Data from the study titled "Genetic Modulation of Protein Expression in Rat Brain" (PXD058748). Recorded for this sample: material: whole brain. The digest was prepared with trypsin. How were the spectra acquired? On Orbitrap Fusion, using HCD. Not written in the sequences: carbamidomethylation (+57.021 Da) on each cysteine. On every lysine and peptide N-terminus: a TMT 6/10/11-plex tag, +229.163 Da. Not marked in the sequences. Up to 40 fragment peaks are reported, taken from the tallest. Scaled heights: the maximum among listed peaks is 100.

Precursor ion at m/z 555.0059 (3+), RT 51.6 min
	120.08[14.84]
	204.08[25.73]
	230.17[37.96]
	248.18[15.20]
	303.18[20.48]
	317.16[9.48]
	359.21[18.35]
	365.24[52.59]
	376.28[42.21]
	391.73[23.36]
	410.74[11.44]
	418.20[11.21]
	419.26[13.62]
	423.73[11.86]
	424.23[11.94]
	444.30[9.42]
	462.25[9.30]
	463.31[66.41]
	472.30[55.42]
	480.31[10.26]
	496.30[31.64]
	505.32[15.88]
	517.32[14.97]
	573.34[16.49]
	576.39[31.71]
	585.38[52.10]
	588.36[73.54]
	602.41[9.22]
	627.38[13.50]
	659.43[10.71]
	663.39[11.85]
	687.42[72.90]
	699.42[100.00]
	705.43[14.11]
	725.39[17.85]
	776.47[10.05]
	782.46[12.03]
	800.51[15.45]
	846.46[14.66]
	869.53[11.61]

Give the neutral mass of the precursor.
1661.996 Da, from (m/z − 1.00728) × 3.

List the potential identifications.
1. SLSAVLSAELSK, 99%

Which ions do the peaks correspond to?
376.28: y1, 463.31: y2, 576.39: y3, 705.43: y4, 776.47: y5, 517.32: b3, 588.36: b4, 687.42: b5, 800.51: b6, 869.53: b7-H2O, 659.43: a5, 230.17: whole tag